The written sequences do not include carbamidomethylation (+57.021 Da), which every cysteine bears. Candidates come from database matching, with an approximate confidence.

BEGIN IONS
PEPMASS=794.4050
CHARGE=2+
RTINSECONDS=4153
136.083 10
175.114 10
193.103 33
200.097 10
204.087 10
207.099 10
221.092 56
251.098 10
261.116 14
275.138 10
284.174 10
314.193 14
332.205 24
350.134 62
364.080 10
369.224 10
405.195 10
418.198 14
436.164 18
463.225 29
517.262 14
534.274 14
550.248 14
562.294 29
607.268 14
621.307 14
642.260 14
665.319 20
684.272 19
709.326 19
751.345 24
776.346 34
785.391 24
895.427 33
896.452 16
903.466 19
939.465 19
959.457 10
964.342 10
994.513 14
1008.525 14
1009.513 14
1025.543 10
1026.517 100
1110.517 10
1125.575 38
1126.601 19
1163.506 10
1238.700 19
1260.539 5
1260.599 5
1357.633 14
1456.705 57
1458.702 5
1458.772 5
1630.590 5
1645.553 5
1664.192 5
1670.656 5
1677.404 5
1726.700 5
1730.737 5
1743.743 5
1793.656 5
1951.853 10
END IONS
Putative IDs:
#1 GYELVSGGTENHLVL [leaning]
Fragment annotation: 221.092 b2, 350.134 b3, 463.225 b4, 562.294 b5, 785.391 p-H2O 2+, 1008.525 y10-H2O, 1026.517 y10, 1125.575 y11, 1357.633 b13, 1456.705 b14

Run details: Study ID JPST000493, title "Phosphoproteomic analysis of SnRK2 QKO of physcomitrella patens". Conditions of this sample: organism: Physcomitrella patens. Protein digestion was performed with trypsin. The experiment used TripleTOF 5600 as its mass spectrometer.